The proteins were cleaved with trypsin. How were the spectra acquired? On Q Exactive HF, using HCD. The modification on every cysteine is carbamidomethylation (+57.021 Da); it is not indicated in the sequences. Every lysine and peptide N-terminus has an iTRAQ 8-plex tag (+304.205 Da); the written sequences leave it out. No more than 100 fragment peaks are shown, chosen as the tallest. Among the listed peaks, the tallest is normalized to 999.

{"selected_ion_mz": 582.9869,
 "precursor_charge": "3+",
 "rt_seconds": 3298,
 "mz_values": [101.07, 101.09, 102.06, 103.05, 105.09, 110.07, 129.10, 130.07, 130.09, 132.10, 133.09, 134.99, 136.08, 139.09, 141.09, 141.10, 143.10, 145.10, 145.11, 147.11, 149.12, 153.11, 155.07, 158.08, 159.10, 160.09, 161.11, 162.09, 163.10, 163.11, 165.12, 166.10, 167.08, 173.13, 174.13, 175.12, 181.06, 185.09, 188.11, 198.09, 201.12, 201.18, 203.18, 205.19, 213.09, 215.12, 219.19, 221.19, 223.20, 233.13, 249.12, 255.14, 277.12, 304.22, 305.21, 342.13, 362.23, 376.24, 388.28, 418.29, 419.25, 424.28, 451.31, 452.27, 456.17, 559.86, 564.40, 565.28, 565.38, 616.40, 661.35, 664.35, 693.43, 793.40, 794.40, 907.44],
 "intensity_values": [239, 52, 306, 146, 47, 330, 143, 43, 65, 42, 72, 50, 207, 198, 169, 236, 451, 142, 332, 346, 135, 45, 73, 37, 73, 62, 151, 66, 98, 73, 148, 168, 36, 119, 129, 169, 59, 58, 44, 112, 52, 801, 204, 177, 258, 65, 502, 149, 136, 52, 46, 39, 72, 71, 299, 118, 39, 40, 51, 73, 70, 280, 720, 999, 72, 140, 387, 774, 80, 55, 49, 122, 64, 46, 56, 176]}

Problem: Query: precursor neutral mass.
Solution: Mass (neutral) 1745.939 Da, computed as (m/z − 1.00728) × 3.

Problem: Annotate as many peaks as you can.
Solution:
451.31  y1
564.40  y2
693.43  y3
452.27  b1
664.35  b3
793.40  b4
907.44  b5
424.28  a1
342.13  internal-PDE
456.17  internal-PDEN
102.06  Imm-E
305.21  cleaved tag

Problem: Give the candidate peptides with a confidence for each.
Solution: FPDENFELK - 99%

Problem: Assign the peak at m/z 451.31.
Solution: That peak, m/z 451.31, is y1: the last residue (K), charge 1+.